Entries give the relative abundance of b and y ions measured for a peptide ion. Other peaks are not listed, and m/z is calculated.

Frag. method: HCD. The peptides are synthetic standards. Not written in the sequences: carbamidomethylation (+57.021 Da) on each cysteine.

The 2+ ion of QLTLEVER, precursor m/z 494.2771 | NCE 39
BEGIN PEAKS
	175.119, 55 [y1]
	242.150, 7 [b2]
	304.162, 14 [y2]
	343.198, 3 [b3]
	403.230, 51 [y3]
	532.273, 80 [y4]
	645.357, 48 [y5]
	746.404, 100 [y6]
	859.488, 9 [y7]
END PEAKS

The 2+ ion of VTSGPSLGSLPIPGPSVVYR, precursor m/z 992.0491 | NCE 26
BEGIN PEAKS
	175.119, 3 [y1]
	338.182, 4 [y2]
	437.251, 4 [y3]
	442.230, 2 [b5]
	529.262, 2 [b6]
	642.346, 14 [b7]
	671.380, 2 [y13 2+]
	699.367, 7 [b8]
	720.404, 3 [y6]
	777.425, 4 [y7]
	786.399, 4 [b9]
	819.964, 9 [y16 2+]
	848.475, 7 [y17 2+]
	874.478, 100 [y8]
	891.991, 7 [y18 2+]
	899.483, 22 [b10]
	942.515, 2 [y19 2+]
	987.562, 3 [y9]
	996.536, 2 [b11]
	1084.615, 90 [y10]
	1109.620, 21 [b12]
	1197.699, 10 [y11]
	1284.731, 8 [y12]
	1341.753, 29 [y13]
	1454.837, 2 [y14]
END PEAKS

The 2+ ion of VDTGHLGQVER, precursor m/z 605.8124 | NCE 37
BEGIN PEAKS
	175.119, 26 [y1]
	215.103, 13 [b2]
	304.162, 6 [y2]
	403.230, 5 [y3]
	419.730, 27 [y7 2+]
	448.241, 7 [y8 2+]
	498.765, 11 [y9 2+]
	510.231, 12 [b5]
	531.289, 6 [y4]
	556.278, 9 [y10 2+]
	588.310, 100 [y5]
	623.315, 4 [b6]
	701.394, 78 [y6]
	808.395, 3 [b8]
	838.453, 13 [y7]
	895.474, 15 [y8]
	996.522, 11 [y9]
	1111.549, 5 [y10]
END PEAKS

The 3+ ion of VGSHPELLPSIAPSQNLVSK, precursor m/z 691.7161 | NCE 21
BEGIN PEAKS
	234.145, 4 [y2]
	333.213, 2 [y3]
	417.229, 1 [b8 2+]
	436.745, 70 [y8 2+]
	465.756, 3 [b9 2+]
	472.264, 26 [y9 2+]
	509.272, 10 [b10 2+]
	528.806, 2 [y10 2+]
	565.814, 24 [b11 2+]
	601.332, 43 [b12 2+]
	620.848, 19 [y12 2+]
	688.399, 2 [y6]
	720.367, 2 [b7]
	775.431, 4 [y7]
	833.452, 25 [b8]
	870.968, 2 [b17 2+]
	872.484, 100 [y8]
	920.502, 3 [b18 2+]
	943.521, 18 [y9]
	1017.536, 13 [b10]
	1056.605, 1 [y10]
	1130.620, 9 [b11]
	1143.637, 1 [y11]
	1201.658, 18 [b12]
	1240.690, 1 [y12]
END PEAKS

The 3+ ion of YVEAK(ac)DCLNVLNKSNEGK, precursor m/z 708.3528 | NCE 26
BEGIN PEAKS
	147.113, 1 [y1]
	204.134, 5 [y2]
	263.139, 34 [b2]
	333.177, 2 [y3]
	392.182, 9 [b3]
	445.241, 3 [y8 2+]
	447.220, 2 [y4]
	463.219, 3 [b4]
	494.775, 2 [y9 2+]
	534.252, 6 [y5]
	551.796, 2 [y10 2+]
	608.338, 2 [y11 2+]
	633.324, 3 [b5]
	662.347, 2 [y6]
	688.354, 9 [y12 2+]
	745.867, 27 [y13 2+]
	776.390, 8 [y7]
	830.920, 25 [y14 2+]
	866.438, 40 [y15 2+]
	889.474, 9 [y8]
	930.960, 100 [y16 2+]
	980.494, 9 [y17 2+]
	988.542, 3 [y9]
	1102.585, 5 [y10]
	1375.700, 2 [y12]
	1490.727, 2 [y13]
END PEAKS

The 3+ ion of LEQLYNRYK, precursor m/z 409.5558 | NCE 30
BEGIN PEAKS
	147.113, 14 [y1]
	290.664, 4 [y4 2+]
	310.176, 7 [y2]
	371.193, 12 [b3]
	372.195, 20 [y5 2+]
	428.737, 14 [y6 2+]
	466.277, 12 [y3]
	492.767, 16 [y7 2+]
	557.288, 34 [y8 2+]
	580.320, 79 [y4]
	743.383, 100 [y5]
	856.468, 53 [y6]
END PEAKS

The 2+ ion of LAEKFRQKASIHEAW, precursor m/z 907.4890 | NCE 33
BEGIN PEAKS
	185.128, 8 [b2]
	205.097, 9 [y1]
	542.236, 29 [y4]
	580.333, 7 [b10 2+]
	705.404, 76 [b12 2+]
	745.436, 7 [b6]
	750.907, 8 [y12 2+]
	769.926, 100 [b13 2+]
	805.444, 81 [b14 2+]
	813.389, 5 [y7]
	1001.589, 9 [b8]
	1072.626, 11 [b9]
	1159.658, 11 [b10]
	1225.644, 7 [y10]
	1272.742, 36 [b11]
	1409.801, 6 [b12]
END PEAKS

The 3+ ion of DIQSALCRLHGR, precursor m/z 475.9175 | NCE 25
BEGIN PEAKS
	229.118, 9 [b2]
	357.177, 3 [b3]
	399.711, 2 [y6 2+]
	456.253, 5 [y7 2+]
	491.772, 9 [y8 2+]
	535.288, 55 [y9 2+]
	599.317, 100 [y10 2+]
END PEAKS

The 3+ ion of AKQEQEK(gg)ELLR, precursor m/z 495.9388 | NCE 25
BEGIN PEAKS
	175.119, 20 [y1]
	200.139, 35 [b2]
	288.203, 32 [y2]
	293.153, 3 [b5 2+]
	328.198, 13 [b3]
	357.674, 6 [b6 2+]
	386.737, 35 [y5 2+]
	401.287, 57 [y3]
	451.259, 19 [y6 2+]
	457.241, 21 [b4]
	478.743, 31 [b7 2+]
	515.288, 16 [y7 2+]
	530.330, 100 [y4]
	543.265, 18 [b8 2+]
	579.809, 10 [y8 2+]
	585.299, 16 [b5]
	599.807, 13 [b9 2+]
	643.839, 47 [y9 2+]
	707.886, 16 [y10 2+]
	714.342, 22 [b6]
	772.468, 25 [y5]
	901.510, 10 [y6]
	1029.569, 4 [y7]
END PEAKS

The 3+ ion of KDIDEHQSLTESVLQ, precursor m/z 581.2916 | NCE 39
BEGIN PEAKS
	147.076, 100 [y1]
	244.129, 7 [b2]
	260.160, 25 [y2]
	357.213, 3 [b3]
	369.674, 2 [b6 2+]
	433.704, 6 [b7 2+]
	472.240, 6 [b4]
	477.220, 16 [b8 2+]
	533.762, 5 [b9 2+]
	584.286, 8 [b10 2+]
	601.283, 2 [b5]
	648.807, 6 [b11 2+]
	692.323, 5 [b12 2+]
	738.342, 8 [b6]
	866.400, 6 [b7]
	953.432, 4 [b8]
	1066.516, 6 [b9]
END PEAKS

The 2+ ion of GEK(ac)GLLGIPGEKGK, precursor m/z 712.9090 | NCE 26
BEGIN PEAKS
	187.071, 2 [b2]
	204.134, 6 [y2]
	332.229, 7 [y3]
	357.177, 20 [b3]
	414.198, 10 [b4]
	518.293, 3 [y5]
	527.282, 19 [b5]
	615.346, 100 [y6]
	619.877, 39 [y12 2+]
	640.366, 17 [b6]
	684.398, 2 [y13 2+]
	697.388, 12 [b7]
	728.430, 10 [y7]
	785.452, 58 [y8]
	810.472, 25 [b8]
	898.536, 38 [y9]
	1011.620, 9 [y10]
	1068.641, 33 [y11]
	1093.589, 2 [b11]
	1221.684, 2 [b12]
	1238.747, 3 [y12]
	1278.705, 1 [b13]
END PEAKS

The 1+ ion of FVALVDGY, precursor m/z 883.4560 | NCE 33
BEGIN PEAKS
	182.081, 5 [y1]
	239.103, 5 [y2]
	247.144, 43 [b2]
	318.181, 100 [b3]
	354.130, 7 [y3]
	431.265, 25 [b4]
	453.198, 3 [y4]
	530.334, 2 [b5]
	566.282, 2 [y5]
END PEAKS

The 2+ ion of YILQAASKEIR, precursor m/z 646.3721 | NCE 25
BEGIN PEAKS
	175.119, 7 [y1]
	277.155, 45 [b2]
	288.203, 36 [y2]
	387.727, 2 [y7 2+]
	390.239, 11 [b3]
	417.246, 5 [y3]
	451.756, 15 [y8 2+]
	508.298, 100 [y9 2+]
	518.297, 7 [b4]
	545.341, 4 [y4]
	564.840, 11 [y10 2+]
	589.334, 7 [b5]
	632.373, 18 [y5]
	660.372, 3 [b6]
	703.410, 30 [y6]
	747.404, 2 [b7]
	774.447, 40 [y7]
	875.499, 2 [b8]
	902.505, 29 [y8]
	1004.541, 16 [b9]
	1015.589, 31 [y9]
	1117.625, 3 [b10]
END PEAKS